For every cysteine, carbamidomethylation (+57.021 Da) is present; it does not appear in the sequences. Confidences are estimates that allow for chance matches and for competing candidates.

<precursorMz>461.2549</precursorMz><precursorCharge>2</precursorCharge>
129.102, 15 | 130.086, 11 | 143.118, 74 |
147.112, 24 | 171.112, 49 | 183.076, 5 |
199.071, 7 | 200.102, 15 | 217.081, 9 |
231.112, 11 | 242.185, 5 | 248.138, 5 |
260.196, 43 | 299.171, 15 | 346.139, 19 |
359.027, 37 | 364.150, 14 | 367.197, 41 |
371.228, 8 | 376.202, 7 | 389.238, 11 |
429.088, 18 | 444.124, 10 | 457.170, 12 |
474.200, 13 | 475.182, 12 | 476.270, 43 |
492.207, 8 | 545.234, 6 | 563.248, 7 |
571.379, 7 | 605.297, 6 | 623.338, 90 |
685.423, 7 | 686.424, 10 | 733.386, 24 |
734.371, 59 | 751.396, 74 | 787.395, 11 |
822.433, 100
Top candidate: VAQFSEIK (99%)
Mods: none | Formula: C42H68N10O13 | Theoretical neutral mass: 920.4967 Da | Cleavages seen: 7 of 7 | Precursor neutral mass: 920.495 Da | Order not fixed by the main ion series: none
Identified fragments: y1 147.112, y2 260.196, y3 389.238, y4 476.270, y5 623.338, y6 751.396, y6^2+ 376.202, y7 822.433, b2 171.112, b3 299.171, y1-18 129.102, y1-17 130.086, y2-18 242.185, y3-18 371.228, y6-18 733.386, y6-17 734.371, y6-18^2+ 367.197, a2 143.118, int SE-18 199.071, int AQ 200.102, int SE 217.081, int FSE-18 346.139, int FSE 364.150, int QFSE 492.207

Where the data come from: Species of origin: Homo sapiens. The data were collected using HCD fragmentation.